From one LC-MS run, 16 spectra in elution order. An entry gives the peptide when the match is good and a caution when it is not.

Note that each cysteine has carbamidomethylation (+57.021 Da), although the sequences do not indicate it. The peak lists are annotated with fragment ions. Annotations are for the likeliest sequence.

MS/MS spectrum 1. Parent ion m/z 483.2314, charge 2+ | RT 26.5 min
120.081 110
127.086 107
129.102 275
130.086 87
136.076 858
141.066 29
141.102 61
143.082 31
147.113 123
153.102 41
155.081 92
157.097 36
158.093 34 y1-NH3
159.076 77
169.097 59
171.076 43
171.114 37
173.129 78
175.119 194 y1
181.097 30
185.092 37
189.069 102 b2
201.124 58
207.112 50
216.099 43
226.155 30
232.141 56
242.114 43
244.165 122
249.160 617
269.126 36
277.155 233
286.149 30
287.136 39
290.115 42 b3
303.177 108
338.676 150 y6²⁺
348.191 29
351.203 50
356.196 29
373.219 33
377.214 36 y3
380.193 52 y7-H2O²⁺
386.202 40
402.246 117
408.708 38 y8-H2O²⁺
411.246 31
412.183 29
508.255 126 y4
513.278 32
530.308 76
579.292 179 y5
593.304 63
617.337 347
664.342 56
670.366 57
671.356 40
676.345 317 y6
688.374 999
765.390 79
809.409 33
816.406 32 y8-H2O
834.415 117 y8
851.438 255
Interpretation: MGTPAMTTR, high
Mass error: +1.3 ppm | Matched intensity: 19% | Cleavages seen: 7 of 8 | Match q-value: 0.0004 | Stretches of unproven order: none
Further peaks fit a co-eluting peptide: LYASQVAGR [z=2] - 232.141 y2; 277.155 b2; 303.177 y3; 348.191 b3; 402.246 y4; 530.308 y5; 617.337 y6; 688.374 y7; 851.438 y8

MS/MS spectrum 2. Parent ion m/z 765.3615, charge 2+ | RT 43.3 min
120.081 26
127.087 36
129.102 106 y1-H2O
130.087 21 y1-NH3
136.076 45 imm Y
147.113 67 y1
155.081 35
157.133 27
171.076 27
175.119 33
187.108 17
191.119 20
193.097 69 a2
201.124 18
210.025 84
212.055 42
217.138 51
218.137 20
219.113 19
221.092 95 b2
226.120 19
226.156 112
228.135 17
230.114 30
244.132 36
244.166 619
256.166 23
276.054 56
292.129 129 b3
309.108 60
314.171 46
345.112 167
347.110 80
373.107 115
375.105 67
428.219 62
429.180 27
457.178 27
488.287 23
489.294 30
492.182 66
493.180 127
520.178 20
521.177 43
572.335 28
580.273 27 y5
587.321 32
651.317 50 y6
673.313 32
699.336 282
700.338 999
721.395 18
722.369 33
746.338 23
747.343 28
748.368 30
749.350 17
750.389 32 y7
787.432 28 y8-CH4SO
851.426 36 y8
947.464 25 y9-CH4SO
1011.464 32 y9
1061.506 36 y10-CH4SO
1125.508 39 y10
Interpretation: GYALNCTVASQAM[Oxidation]K, fairly high
Mass error: +4.6 ppm | Matched intensity: 18% | Cleavages seen: 9 of 13 | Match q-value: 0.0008 | Stretches of unproven order: G1-Y2, S10-M13

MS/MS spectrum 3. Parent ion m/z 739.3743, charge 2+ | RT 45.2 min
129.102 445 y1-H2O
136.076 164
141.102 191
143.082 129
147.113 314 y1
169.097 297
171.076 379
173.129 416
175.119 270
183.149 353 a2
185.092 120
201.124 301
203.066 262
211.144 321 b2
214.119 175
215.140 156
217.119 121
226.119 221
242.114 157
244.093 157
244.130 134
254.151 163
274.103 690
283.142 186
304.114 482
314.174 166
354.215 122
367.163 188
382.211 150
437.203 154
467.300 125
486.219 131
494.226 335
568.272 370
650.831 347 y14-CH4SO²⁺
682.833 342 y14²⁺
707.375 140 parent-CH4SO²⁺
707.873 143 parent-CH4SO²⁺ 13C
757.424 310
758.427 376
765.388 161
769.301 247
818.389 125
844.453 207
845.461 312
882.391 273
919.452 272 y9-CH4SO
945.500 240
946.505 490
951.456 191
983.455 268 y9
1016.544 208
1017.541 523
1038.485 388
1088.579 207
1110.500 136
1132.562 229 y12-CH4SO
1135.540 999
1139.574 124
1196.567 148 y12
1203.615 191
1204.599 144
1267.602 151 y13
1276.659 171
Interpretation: LPAGGVGDM[Oxidation]VM[Oxidation]ATVK, fairly high
Mass error: +1.6 ppm | Matched intensity: 21% | Cleavages seen: 5 of 14 | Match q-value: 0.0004 | Stretches of unproven order: G4-V6, G7-V14

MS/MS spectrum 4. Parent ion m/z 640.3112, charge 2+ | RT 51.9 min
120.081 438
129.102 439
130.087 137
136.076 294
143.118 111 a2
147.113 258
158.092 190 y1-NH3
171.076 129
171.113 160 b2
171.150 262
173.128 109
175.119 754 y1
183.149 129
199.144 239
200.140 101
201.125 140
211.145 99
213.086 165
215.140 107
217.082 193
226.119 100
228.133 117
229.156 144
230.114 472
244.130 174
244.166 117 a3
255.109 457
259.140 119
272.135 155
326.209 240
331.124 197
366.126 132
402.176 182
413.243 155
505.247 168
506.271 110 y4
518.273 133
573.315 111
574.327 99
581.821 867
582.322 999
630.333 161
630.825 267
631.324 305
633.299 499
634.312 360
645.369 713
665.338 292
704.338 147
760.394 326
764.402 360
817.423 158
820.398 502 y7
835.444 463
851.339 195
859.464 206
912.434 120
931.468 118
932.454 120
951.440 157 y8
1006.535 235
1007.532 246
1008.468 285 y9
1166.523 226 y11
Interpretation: IGTGMGEQMLSR, high
Mass error: +1.4 ppm | Matched intensity: 16% | Cleavages seen: 7 of 11 | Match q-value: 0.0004 | Stretches of unproven order: G6-Q8, M9-S11
Further peaks fit a co-eluting peptide: DRFVDALNATR [z=2] - 272.135 b2; 518.273 b4; 574.327 y5; 633.299 b5; 645.369 y6; 704.338 b6; 760.394 y7; 817.423 b7; 859.464 y8; 931.468 b8; 1006.535 y9

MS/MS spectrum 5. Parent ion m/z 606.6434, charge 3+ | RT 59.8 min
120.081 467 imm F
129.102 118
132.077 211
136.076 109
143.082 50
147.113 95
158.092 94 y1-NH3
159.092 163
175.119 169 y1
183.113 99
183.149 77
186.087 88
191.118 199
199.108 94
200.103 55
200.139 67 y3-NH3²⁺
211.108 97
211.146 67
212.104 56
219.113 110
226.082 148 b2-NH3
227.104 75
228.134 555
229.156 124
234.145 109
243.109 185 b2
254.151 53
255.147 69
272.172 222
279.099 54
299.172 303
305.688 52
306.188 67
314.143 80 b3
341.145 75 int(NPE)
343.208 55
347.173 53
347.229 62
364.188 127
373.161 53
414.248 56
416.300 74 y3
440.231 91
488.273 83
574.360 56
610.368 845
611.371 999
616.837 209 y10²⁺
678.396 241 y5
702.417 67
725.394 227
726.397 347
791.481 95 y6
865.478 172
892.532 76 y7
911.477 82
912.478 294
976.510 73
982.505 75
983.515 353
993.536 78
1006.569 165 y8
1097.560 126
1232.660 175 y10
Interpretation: NQAASNPENTIFDIKR, high
Mass error: +0.9 ppm | Matched intensity: 23% | Cleavages seen: 9 of 15 | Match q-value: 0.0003 | Stretches of unproven order: N1-Q2, A4-N6, P7-E8, F12-D13, I14-K15

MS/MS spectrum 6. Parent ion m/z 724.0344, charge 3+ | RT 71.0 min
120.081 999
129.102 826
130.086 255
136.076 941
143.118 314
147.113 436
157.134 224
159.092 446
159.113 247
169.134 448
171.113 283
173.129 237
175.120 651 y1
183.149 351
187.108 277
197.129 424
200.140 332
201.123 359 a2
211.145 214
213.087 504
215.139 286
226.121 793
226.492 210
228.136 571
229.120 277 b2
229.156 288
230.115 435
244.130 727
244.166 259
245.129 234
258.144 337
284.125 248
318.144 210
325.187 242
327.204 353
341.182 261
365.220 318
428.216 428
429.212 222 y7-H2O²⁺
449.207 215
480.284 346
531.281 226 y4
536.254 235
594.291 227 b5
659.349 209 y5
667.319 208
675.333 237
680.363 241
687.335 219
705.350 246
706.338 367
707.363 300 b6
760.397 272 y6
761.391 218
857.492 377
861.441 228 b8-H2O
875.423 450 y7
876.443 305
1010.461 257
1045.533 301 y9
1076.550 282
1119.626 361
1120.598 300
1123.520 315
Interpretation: VEIDHIATM[Oxidation]VGLDTQQVER, high
Mass error: +3.6 ppm | Matched intensity: 17% | Cleavages seen: 9 of 18 | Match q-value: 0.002 | Stretches of unproven order: V1-E2, I3-H5, A7-V10, G11-L12, Q16-E18

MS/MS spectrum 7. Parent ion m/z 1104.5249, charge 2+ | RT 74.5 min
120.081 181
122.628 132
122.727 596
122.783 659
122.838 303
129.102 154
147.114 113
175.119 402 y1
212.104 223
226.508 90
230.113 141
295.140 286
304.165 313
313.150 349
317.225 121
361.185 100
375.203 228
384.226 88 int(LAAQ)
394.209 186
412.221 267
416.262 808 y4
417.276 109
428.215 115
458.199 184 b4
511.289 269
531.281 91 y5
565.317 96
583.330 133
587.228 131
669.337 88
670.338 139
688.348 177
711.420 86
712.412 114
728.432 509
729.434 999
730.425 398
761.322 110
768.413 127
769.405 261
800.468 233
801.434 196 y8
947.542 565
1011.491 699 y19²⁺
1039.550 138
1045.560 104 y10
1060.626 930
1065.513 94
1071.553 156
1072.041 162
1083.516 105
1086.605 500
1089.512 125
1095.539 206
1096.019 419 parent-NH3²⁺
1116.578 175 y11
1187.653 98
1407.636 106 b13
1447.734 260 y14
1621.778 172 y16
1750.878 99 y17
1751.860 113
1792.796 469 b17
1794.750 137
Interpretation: ADRDESSPYAAMLAAQDVAAR, high
Mass error: +3.4 ppm | Matched intensity: 26% | Cleavages seen: 10 of 20 | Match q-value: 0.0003 | Stretches of unproven order: A1-D2, R3-D4, P8-A10, M12-L13, A14-Q16, V18-A20

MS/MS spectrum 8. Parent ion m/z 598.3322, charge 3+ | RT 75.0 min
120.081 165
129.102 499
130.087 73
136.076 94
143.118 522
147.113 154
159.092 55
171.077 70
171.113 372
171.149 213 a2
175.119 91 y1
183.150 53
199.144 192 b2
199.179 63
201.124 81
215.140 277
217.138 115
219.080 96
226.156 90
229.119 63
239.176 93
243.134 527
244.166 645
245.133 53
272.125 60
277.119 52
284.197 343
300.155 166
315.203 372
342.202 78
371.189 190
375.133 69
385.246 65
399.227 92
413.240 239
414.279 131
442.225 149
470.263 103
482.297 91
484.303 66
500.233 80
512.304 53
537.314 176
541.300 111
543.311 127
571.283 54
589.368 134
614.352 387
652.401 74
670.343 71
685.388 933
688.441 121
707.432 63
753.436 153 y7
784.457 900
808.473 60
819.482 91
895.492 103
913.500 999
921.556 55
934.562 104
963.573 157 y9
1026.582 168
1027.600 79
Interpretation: VVMITGDNPLTAVHVAR, medium
Further peaks fit a co-eluting peptide: GLIEVAAEVAPK [z=2] - 147.113 y1; 171.113 b2; 244.166 y2; 284.197 b3; 315.203 y3; 413.240 b4; 512.304 b5; 543.311 y5; 614.352 y6; 685.388 y7; 784.457 y8; 913.500 y9; 1026.582 y10

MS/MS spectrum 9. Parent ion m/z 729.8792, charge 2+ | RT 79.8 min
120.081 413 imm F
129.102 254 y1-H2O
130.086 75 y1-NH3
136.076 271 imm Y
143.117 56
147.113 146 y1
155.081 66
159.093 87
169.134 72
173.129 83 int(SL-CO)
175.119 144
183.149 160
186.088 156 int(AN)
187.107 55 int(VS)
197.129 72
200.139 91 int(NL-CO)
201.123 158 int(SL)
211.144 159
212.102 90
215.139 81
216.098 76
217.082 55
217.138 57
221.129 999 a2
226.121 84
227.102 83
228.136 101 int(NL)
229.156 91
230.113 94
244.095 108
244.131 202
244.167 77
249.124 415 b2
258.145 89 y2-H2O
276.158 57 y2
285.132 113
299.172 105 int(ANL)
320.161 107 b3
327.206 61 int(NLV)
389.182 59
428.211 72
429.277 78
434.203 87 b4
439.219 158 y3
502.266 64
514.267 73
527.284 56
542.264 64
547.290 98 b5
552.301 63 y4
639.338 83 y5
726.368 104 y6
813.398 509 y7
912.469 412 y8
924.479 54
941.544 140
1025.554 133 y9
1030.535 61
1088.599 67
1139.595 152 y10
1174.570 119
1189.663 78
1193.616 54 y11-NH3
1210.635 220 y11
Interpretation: TFANLVSSSLYEK, high
Mass error: +2.5 ppm | Matched intensity: 65% | Cleavages seen: 11 of 12 | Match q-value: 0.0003 | Stretches of unproven order: T1-F2

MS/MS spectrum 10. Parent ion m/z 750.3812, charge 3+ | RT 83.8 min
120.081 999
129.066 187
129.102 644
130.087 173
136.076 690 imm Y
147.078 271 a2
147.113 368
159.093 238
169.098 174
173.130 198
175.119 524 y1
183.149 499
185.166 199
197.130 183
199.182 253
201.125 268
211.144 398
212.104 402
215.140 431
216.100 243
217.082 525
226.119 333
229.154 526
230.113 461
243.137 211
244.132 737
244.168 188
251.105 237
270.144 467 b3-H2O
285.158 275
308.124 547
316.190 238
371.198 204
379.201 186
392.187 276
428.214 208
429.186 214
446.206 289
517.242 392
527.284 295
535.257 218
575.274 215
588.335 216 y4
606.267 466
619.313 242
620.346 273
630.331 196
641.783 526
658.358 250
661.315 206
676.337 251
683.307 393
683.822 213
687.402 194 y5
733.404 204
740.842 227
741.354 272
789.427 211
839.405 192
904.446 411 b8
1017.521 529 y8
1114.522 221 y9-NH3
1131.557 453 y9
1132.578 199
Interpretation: SSLIELM[Oxidation]NTINNTDVHYIR, fairly high
Mass error: +2.7 ppm | Matched intensity: 19% | Cleavages seen: 6 of 18 | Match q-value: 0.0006 | Stretches of unproven order: S1-N8, T9-I10, N12-D14, H16-I18

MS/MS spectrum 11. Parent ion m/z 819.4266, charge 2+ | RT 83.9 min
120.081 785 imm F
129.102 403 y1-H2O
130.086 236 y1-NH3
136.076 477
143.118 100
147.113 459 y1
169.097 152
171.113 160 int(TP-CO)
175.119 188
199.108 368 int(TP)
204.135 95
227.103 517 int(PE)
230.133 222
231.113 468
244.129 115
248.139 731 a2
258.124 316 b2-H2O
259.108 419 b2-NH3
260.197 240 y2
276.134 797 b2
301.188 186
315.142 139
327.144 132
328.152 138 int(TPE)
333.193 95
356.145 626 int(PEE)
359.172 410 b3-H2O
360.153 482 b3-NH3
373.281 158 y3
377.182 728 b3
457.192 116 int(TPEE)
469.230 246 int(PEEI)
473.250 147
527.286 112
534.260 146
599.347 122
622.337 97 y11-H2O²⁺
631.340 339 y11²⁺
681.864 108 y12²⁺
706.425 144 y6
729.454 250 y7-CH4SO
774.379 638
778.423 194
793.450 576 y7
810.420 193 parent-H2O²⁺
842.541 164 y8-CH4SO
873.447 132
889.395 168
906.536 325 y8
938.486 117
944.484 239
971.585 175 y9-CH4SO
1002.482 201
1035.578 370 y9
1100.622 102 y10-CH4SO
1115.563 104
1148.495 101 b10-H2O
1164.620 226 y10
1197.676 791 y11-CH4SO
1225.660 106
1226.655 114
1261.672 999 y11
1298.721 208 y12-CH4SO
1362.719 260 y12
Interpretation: QFTPEEISSM[Oxidation]VLIK, high
Mass error: +0.3 ppm | Matched intensity: 74% | Cleavages seen: 10 of 13 | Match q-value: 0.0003 | Stretches of unproven order: Q1-F2, S9-V11

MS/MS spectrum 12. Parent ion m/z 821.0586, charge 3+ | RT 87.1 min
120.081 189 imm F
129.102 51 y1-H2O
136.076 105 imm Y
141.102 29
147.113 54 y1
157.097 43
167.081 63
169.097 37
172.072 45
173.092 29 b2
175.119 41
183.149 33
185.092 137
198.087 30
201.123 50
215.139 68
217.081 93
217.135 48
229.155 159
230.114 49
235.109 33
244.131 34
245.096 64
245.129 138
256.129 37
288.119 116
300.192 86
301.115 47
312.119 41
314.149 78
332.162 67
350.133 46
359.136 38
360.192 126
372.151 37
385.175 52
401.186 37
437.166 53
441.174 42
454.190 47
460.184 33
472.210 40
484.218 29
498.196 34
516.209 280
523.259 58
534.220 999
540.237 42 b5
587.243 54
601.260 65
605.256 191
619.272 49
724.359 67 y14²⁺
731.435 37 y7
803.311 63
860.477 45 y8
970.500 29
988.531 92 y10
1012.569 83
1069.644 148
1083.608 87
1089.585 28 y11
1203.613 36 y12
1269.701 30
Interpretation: ATFGYDM[Oxidation]VLPM[Oxidation]NTGAEAVETAIK, fairly high
Mass error: -0.5 ppm | Matched intensity: 15% | Cleavages seen: 9 of 22 | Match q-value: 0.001 | Stretches of unproven order: A1-T2, F3-Y5, D6-L9, P10-M11, G14-A15, A17-I22

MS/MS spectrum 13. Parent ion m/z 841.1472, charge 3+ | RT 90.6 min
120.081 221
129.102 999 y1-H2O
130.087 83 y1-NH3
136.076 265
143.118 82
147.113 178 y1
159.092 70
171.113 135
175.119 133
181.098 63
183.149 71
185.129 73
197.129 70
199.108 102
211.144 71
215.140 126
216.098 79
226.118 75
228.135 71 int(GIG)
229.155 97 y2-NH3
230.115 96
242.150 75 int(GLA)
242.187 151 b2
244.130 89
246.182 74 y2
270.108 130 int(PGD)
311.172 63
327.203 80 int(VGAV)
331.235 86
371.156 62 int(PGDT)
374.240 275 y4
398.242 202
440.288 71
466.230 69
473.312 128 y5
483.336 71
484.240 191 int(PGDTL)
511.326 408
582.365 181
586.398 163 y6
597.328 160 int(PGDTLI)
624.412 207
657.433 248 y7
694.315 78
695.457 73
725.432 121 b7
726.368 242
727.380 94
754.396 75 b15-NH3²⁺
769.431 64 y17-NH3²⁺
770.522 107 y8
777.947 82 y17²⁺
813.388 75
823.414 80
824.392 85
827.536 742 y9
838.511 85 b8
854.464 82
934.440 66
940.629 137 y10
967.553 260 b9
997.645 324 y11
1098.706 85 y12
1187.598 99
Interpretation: IKPGDTLIEPTSGNTGIGLALVGAVK, high
Mass error: +1.4 ppm | Matched intensity: 56% | Cleavages seen: 15 of 25 | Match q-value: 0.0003 | Stretches of unproven order: I1-K2, P3-L7, P10-N14, G23-A24

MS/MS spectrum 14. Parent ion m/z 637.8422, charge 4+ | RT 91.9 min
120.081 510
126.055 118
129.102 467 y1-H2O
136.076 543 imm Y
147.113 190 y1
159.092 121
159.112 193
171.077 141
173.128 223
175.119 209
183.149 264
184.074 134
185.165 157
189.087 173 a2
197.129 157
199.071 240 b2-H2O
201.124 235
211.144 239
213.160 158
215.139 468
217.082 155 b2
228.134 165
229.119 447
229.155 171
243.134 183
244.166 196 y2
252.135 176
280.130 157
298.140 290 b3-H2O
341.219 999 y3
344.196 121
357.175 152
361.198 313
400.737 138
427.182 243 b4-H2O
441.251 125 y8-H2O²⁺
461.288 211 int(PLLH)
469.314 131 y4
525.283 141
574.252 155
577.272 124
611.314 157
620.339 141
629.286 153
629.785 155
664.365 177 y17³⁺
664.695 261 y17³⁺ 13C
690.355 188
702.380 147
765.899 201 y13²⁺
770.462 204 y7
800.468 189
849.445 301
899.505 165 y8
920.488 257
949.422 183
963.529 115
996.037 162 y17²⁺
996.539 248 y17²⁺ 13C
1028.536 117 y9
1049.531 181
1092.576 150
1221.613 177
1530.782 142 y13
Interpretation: ESVELPLLHPELYEEMGIKPPK, fairly high
Mass error: +4.0 ppm | Matched intensity: 41% | Cleavages seen: 10 of 21 | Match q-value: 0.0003 | Stretches of unproven order: E1-S2, V3-L5, P6-H9, P10-Y13, M16-I18

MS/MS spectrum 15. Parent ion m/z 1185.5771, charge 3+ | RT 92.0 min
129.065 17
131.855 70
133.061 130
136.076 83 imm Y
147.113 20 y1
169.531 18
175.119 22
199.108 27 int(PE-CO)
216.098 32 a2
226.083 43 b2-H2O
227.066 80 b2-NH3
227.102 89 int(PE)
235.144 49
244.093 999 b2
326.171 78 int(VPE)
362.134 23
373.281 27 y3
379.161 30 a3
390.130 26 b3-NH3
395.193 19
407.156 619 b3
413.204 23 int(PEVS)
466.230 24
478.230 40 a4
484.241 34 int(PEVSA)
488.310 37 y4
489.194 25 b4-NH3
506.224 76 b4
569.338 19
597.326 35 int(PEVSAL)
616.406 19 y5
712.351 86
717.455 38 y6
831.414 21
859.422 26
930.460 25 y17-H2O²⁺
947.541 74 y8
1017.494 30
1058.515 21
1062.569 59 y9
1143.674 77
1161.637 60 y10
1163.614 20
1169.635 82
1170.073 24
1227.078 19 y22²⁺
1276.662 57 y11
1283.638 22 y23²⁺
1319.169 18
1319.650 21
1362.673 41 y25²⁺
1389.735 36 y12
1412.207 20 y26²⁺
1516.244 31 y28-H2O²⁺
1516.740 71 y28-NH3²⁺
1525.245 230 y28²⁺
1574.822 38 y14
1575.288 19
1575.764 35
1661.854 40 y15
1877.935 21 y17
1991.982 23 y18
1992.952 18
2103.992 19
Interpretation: DQYVPEVSALDFAQNSESGQLDVDTETKDLLK, high
Mass error: +4.1 ppm | Matched intensity: 79% | Cleavages seen: 21 of 31 | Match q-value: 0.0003 | Stretches of unproven order: D1-Q2, P5-E6, S8-A9, D11-Q14, S16-E17, G19-Q20, T25-E26

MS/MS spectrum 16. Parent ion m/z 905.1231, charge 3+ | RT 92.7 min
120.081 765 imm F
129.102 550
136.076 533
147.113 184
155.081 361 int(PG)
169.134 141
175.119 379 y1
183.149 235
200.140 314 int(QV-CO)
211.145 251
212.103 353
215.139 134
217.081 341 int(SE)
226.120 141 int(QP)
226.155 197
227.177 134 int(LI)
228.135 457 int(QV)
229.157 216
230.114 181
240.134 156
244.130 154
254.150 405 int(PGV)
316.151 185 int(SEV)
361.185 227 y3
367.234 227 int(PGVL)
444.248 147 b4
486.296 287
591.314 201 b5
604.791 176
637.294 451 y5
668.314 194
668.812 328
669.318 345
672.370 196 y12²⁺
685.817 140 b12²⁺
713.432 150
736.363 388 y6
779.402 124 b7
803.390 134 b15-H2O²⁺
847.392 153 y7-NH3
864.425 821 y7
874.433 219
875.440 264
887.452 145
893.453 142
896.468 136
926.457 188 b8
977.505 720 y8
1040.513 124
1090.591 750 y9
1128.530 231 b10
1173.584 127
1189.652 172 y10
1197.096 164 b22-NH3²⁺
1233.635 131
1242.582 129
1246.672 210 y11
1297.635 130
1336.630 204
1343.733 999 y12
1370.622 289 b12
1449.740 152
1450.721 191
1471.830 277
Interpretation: KSEVFSTFSDNQPGVLIQVFEGER, high
Mass error: +2.9 ppm | Matched intensity: 59% | Cleavages seen: 15 of 23 | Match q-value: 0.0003 | Stretches of unproven order: K1-V4, S6-T7, S9-D10, N11-Q12, F20-E21, G22-E23

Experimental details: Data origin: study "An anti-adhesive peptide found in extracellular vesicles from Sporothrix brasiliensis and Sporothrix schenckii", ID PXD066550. The origin of the sample is Sporothrix sp. Digest: trypsin. Precursors were fragmented using HCD; instrument: Orbitrap Exploris 480.